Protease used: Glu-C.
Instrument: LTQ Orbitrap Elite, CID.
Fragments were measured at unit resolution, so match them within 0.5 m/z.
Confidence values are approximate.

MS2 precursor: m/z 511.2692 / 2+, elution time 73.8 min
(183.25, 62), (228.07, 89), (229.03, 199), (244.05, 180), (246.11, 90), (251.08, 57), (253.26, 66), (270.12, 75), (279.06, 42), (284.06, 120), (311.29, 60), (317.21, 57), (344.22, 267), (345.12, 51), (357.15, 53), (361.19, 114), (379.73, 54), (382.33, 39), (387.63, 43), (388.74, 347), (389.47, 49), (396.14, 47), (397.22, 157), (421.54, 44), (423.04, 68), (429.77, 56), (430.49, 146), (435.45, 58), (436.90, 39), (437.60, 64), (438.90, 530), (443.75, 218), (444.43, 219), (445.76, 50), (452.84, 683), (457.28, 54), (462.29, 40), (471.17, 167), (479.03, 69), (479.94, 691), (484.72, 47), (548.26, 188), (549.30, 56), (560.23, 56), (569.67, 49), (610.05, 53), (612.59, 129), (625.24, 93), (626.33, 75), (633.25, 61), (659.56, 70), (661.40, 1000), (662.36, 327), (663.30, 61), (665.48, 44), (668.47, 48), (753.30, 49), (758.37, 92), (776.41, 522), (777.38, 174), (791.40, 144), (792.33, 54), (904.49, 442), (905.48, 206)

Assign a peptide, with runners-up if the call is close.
{"IRDYLDQV": 0.99}

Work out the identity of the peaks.
246.11 (y2 +QV), 361.19 (y3 +D), 270.12 (b2 +IR), 548.26 (b4 +DY), 661.40 (b5 +L), 776.41 (b6 +D), 388.74 (b6^2), 904.49 (b7 +Q), 452.84 (b7^2), 228.07 (y2-18), 229.03 (y2-17), 344.22 (y3-17), 457.28 (y4-17), 253.26 (b2-17), 758.37 (b6-18), 357.15 (a3), 549.30 (b4 13C), 662.36 (b5 13C), 777.38 (b6 13C), 905.48 (b7 13C)

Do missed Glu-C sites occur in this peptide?
Missed cleavages: none.